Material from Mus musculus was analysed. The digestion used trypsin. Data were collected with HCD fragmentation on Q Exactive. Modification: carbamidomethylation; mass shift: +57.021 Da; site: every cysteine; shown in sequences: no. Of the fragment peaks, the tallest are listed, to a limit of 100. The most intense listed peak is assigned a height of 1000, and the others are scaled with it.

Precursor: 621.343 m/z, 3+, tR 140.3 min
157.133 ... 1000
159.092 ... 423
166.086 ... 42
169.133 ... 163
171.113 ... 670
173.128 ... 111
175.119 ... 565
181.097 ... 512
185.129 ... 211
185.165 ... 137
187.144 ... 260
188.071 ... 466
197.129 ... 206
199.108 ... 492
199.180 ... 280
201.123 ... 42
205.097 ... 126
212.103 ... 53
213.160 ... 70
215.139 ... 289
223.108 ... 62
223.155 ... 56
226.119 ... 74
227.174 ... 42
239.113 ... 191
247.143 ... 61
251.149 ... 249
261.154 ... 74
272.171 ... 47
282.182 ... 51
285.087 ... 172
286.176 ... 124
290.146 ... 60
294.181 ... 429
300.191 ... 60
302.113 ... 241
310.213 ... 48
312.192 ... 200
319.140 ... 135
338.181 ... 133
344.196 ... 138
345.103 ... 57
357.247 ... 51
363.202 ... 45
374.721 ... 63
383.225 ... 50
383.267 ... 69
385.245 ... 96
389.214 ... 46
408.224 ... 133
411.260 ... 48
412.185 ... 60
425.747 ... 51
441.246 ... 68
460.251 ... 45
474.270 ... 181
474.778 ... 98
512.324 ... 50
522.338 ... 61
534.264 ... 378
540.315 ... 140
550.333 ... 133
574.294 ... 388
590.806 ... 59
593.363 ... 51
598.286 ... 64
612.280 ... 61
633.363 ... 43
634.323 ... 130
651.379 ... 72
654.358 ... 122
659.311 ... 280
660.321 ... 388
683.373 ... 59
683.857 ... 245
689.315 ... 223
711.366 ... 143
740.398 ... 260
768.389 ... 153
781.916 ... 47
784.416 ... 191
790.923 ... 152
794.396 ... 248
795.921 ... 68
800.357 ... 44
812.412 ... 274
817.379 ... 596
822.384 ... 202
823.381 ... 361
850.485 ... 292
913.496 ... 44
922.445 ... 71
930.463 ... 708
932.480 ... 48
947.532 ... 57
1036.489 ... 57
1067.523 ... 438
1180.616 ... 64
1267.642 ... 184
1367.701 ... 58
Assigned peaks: a2 157.133; y1 175.119; b2 185.129; b3 282.182; y2 290.146; int. LPT-H2O 294.181; int. LVS 300.191; int. LPT 312.192; int. SLH 338.181; b4 383.225; y3 389.214; int. PTLV 411.260; y4 460.251; y9²⁺ 534.264; y5 574.294; y10²⁺ 590.806; y11²⁺ 634.323; y12²⁺ 683.857; y6 689.315; y13²⁺ 740.398; y14-H2O²⁺ 781.916; y14²⁺ 790.923; y7-NH3 800.357; y7 817.379; y8 930.463; y9 1067.523; y10 1180.616; y11 1267.642
Candidate peptides: {"ALPTLVSLHLQDNAVDR": "99%"}
PTMs: none | Monoisotopic mass: 1861.0058 Da | Bond coverage: 15 of 16 | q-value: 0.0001 | Protein match: Chondroadherin-like protein (Chadl, E9Q7T7)